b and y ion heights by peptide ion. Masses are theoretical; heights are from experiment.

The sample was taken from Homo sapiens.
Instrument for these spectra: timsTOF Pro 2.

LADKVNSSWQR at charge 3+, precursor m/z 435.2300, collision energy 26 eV
489.26,243 y3
502.77,784 y8(2+)
576.29,93 y4
663.32,999 y5
777.36,570 y6
876.43,420 y7

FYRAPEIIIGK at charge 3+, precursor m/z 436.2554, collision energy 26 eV
317.22,826 y3
430.30,740 y4
467.24,999 b3
538.28,530 b4
543.39,123 y5
764.37,432 b6
877.46,604 b7

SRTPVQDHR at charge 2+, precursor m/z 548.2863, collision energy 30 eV
312.18,505 y2
345.19,252 b3
442.24,121 b4
541.31,415 b5
555.26,184 y4
654.33,342 y5
669.37,195 b6
751.38,131 y6
784.39,999 b7
852.43,58 y7
921.45,252 b8

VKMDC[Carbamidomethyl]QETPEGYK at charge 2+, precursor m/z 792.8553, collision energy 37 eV
359.21,999 b3
474.24,344 b4
593.29,133 y5
694.34,688 y6
823.38,222 y7
992.42,233 b8
1226.50,333 y10
1275.53,588 b11
1357.54,500 y11
1438.60,122 b12

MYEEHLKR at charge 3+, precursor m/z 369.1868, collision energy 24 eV
277.18,495 y4(2+)
303.21,271 y2
406.22,621 y6(2+)
416.30,970 y3
487.76,427 y7(2+)
553.36,427 y4
682.40,999 y5
811.44,427 y6

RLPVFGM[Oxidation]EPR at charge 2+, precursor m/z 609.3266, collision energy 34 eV
272.17,999 y2
401.21,237 y3
466.31,178 b4
613.38,93 b5
670.40,195 b6
752.34,85 y6
817.44,356 b7
946.48,186 b8
948.46,85 y8
1061.54,93 y9

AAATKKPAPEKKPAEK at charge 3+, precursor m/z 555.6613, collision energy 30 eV
315.17,298 b4
415.24,263 y7(2+)
444.25,327 y4
463.77,999 y8(2+)
547.81,432 y10(2+)
571.36,58 b6
572.34,502 y5
611.37,146 b12(2+)
611.86,105 y11(2+)
668.41,257 b7
675.91,502 y12(2+)
695.41,169 b14(2+)
700.44,210 y6
726.43,193 y13(2+)
739.45,245 b8
759.94,391 b15(2+)
761.95,298 y14(2+)
829.48,263 y7
926.53,134 y8
997.57,158 y9
1093.64,117 b11
1094.62,152 y10

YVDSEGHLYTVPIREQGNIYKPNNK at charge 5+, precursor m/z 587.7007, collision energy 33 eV
261.16,999 y2
375.20,422 y3
378.17,520 b3
465.20,512 b4
472.25,333 y4
588.31,422 y10(2+)
600.35,471 y5
651.26,187 b6
763.41,276 y6
788.32,382 b7
835.95,171 y14(2+)
936.01,414 y16(2+)
1047.56,455 y9
1074.08,187 y18(2+)

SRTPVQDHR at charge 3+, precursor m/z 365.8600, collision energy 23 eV
244.14,68 b2
312.18,999 y2
345.19,484 b3
427.20,258 y3
541.31,363 b5
555.26,515 y4
654.33,58 y5
669.37,131 b6
784.39,263 b7

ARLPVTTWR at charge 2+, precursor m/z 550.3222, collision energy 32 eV
228.15,86 b2
341.23,78 b3
361.20,500 y2
537.35,300 b5
563.29,371 y4
638.40,300 b6
662.36,678 y5
739.45,278 b7
759.41,999 y6
872.50,178 y7

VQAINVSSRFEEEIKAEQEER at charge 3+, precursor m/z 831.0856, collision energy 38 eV
228.13,513 b2
299.17,322 b3
304.16,198 y2
412.26,581 b4
433.20,96 y3
445.22,137 y7(2+)
478.27,459 b9(2+)
501.76,68 y8(2+)
526.30,315 b5
561.26,637 y4
566.29,588 y9(2+)
625.37,342 b6
630.81,198 y10(2+)
680.85,390 b12(2+)
745.37,192 b13(2+)
761.34,616 y6
846.91,157 y13(2+)
889.44,534 y7
890.43,185 y14(2+)
933.95,335 y15(2+)
983.48,253 y16(2+)
1002.52,356 y8
1040.50,622 y17(2+)
1094.55,280 b19(2+)
1097.04,999 y18(2+)
1131.56,89 y9
1132.56,465 y19(2+)
1196.59,157 y20(2+)
1231.64,68 b11
1260.61,383 y10
1360.69,68 b12
1489.73,445 b13

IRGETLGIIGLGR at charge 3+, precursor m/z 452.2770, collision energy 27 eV
232.14,270 y2
270.19,87 b2
345.22,254 y3
402.25,991 y4
456.26,87 b4
515.33,928 y5
557.30,79 b5
628.41,380 y6
670.39,87 b6
685.44,420 y7
727.41,999 b7
840.49,79 b8

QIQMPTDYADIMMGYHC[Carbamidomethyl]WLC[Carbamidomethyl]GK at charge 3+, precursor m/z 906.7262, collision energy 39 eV
242.15,179 b2
364.16,479 y3
370.21,323 b3
477.25,329 y4
501.25,347 b4
562.24,69 y8(2+)
590.75,191 y9(2+)
598.30,58 b5
656.28,58 y10(2+)
663.33,64 y5
699.35,208 b6
778.34,289 y12(2+)
823.36,294 y6
871.37,58 y14(2+)
948.41,214 b16(2+)
952.90,75 y15(2+)
960.42,352 y7
977.44,58 b8
1060.94,283 y17(2+)
1109.46,999 y18(2+)
1123.48,266 y8
1174.99,214 y19(2+)
1178.01,75 b19(2+)
1180.50,150 y9
1239.01,167 y20(2+)
1311.54,115 y10
1442.58,58 y11
1670.69,64 y13